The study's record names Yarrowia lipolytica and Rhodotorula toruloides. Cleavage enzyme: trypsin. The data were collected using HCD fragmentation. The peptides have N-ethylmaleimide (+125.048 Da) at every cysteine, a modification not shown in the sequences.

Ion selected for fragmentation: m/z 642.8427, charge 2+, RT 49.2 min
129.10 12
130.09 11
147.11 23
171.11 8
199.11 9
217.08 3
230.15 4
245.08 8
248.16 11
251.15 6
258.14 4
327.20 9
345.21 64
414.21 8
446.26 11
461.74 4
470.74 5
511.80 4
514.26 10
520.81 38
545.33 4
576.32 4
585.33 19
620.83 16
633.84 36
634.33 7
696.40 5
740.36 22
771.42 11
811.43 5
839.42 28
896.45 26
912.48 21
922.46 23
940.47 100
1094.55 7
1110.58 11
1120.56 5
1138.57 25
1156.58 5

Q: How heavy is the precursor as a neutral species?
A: First m/z − 1.00728, then × 2: 1283.671 Da.

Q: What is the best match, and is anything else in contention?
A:
#1 DEIRPEVTPTK (confident)

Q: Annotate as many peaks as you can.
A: y1-H2O 129.10, y1-NH3 130.09, y1 147.11, internal TP-CO 171.11, internal TP 199.11, a2 217.08, y2-H2O 230.15, b2 245.08, y2 248.16, y3-H2O 327.20, y3 345.21, y4 446.26, b8-H2O++ 461.74, b8++ 470.74, y9-H2O++ 511.80, b4 514.26, y9++ 520.81, y5 545.33, y10-H2O++ 576.32, y10++ 585.33, parent-H2O++ 633.84, parent-NH3++ 634.33, b6 740.36, y7 771.42, a7 811.43, b7 839.42, a8 912.48, b8-H2O 922.46, b8 940.47, a10 1110.58, b10-H2O 1120.56, b10 1138.57

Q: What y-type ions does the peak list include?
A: y1, y2, y3, y4, y5, y7, y9 and y10.

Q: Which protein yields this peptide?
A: RHTO0S09e03620g1_1 (RHTO0S_09e03620g, A0A061BBT9, Rhodotorula toruloides), residues 268 to 278; the same sequence is also encoded elsewhere (other genes: 3).

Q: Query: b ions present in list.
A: b2, b4, b6, b7, b8 and b10.